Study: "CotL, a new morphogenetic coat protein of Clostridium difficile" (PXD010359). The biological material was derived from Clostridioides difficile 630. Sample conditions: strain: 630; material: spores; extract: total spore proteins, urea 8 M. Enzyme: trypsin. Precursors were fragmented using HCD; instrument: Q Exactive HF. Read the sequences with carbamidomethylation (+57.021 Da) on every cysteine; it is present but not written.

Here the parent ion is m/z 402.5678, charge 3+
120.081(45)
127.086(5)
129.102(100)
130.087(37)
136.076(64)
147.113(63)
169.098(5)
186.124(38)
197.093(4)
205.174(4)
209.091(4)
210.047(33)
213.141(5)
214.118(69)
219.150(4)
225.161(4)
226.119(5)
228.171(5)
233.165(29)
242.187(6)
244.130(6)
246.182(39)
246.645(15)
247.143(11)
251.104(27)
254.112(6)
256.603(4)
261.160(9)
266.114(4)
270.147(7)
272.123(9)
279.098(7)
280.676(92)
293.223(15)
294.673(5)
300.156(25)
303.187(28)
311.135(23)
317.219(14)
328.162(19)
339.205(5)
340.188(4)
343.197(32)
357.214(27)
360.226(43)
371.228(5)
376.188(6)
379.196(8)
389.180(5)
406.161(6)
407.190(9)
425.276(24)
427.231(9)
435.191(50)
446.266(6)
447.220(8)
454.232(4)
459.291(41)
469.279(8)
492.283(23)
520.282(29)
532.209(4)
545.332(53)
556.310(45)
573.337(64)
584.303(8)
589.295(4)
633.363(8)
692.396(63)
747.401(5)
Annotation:
y1-H2O: 129.102
imm Y: 136.076
y5: 573.337
y1: 147.113
y5-NH3: 556.310
y3: 360.226
y4: 459.291
y2: 246.182
y1-NH3: 130.087
y3-NH3: 343.197
b4: 520.282
b3: 357.214
a4: 492.283
int. NVN: 328.162
int. KDY: 407.190
int. NVNV: 427.231
b5: 633.363
b2: 242.187
y2-H2O: 228.171
b6: 747.401
b3-H2O: 339.205
b3-NH3: 340.188
b2-NH3: 225.161
Interpretation: LKDYLNVNVK 99%
Modified residues: none
Calculated mass: 1204.6816 Da
Share of listed intensity explained: 45%
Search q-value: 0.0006
Organism: Clostridioides difficile